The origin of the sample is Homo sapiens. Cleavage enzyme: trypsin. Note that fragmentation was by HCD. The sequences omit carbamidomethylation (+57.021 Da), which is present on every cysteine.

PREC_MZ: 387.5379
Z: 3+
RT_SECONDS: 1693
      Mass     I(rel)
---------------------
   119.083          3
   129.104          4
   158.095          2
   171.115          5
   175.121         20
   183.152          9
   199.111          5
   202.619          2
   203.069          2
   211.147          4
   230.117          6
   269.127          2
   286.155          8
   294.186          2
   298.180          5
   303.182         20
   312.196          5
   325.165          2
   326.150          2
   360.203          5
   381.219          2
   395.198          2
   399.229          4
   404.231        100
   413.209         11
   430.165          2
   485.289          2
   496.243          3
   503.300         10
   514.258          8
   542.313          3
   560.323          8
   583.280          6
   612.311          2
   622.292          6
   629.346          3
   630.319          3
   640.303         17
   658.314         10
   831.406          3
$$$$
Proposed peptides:
* TPLSDSGVTQR (99%)
Modifications: none
Molecular formula: C47H81N15O19
Calculated mass: 1159.5833 Da
Error: +7.4 ppm
Matched intensity: 90%
Bonds covered: 9 of 10
Source protein: tRNA N6-adenosine threonylcarbamoyltransferase (OSGEP, Q9NPF4)
Species: Homo sapiens
Observed mass: 1159.592 Da
Stretches of unproven order: T1-P2
Annotation: 404.23: y3 | 175.12: y1 | 303.18: y2 | 640.30: b7-H2O | 413.21: int PLSD | 503.30: y4 | 658.31: b7 | 183.15: int PL-CO | 514.26: b5 | 560.32: y5 | 286.16: y2-NH3 | 583.28: b6-H2O | 230.12: int TQ | 298.18: int PLS | 312.20: b3 | 199.11: b2 | 171.12: a2 | 211.15: int PL | 399.23: b4 | 496.24: b5-H2O | 630.32: a7 | 629.35: y6-H2O | 831.41: y8-H2O | 542.31: y5-H2O | 381.22: b4-H2O | 202.62: y3 2+ | 485.29: y4-H2O | 294.19: b3-H2O | 158.10: y1-NH3 | 203.07: int SD